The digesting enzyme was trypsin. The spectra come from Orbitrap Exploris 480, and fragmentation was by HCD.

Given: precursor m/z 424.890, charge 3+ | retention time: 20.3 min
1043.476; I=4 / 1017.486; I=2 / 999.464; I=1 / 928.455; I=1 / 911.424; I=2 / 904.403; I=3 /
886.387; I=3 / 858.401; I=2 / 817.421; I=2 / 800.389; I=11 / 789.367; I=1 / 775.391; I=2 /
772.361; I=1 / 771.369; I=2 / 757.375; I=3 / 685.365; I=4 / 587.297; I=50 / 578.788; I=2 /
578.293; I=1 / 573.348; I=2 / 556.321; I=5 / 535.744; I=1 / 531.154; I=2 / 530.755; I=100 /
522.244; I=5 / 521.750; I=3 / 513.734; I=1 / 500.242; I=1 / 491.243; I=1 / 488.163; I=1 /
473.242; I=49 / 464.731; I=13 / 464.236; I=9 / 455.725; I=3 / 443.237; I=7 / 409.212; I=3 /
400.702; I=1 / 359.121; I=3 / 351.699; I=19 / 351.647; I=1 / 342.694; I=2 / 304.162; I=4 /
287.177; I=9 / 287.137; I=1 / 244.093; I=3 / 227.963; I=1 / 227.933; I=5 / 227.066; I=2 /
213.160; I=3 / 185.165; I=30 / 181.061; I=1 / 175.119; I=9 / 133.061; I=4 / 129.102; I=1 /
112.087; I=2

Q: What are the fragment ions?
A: imm(R-NH3) at 112.09, y(1) at 175.12, a(2) at 185.17, b(2) at 213.16, int DQ at 244.09, y(2)-NH3 at 287.14, y(4) 2+ at 287.18, y(2) at 304.16, y(5)-H2O 2+ at 342.69, y(5) 2+ at 351.70, int DQD at 359.12, y(6)-NH3 2+ at 400.70, y(6) 2+ at 409.21, y(3)-NH3 at 443.24, y(7)-H2O 2+ at 464.24, y(7)-NH3 2+ at 464.73, y(7) 2+ at 473.24, int DQDE at 488.16, y(8)-H2O 2+ at 521.75, y(8)-NH3 2+ at 522.24, y(8) 2+ at 530.76, y(4)-NH3 at 556.32, y(4) at 573.35, y(9)-H2O 2+ at 578.29, y(9)-NH3 2+ at 578.79, y(9) 2+ at 587.30, y(5)-NH3 at 685.37, y(6)-NH3 at 800.39, y(6) at 817.42, y(7)-NH3 at 928.46, y(8)-NH3 at 1043.48

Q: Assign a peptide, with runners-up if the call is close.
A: VIDQDEIRER (99%)

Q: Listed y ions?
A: y1, y2, y4, y5, y6, y7, y8 and y9.

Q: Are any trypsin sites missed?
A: Missed after R8; count 1.

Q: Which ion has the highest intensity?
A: The signal at m/z 530.755 corresponds to y(8) 2+, namely the last 8 residues (DQDEIRER), charge 2+.

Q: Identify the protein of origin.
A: Peroxisomal bifunctional enzyme (EHHADH, A0A0P6JVW9, Heterocephalus glaber), residues 614 to 623 (other genes whose proteins hold it: 1).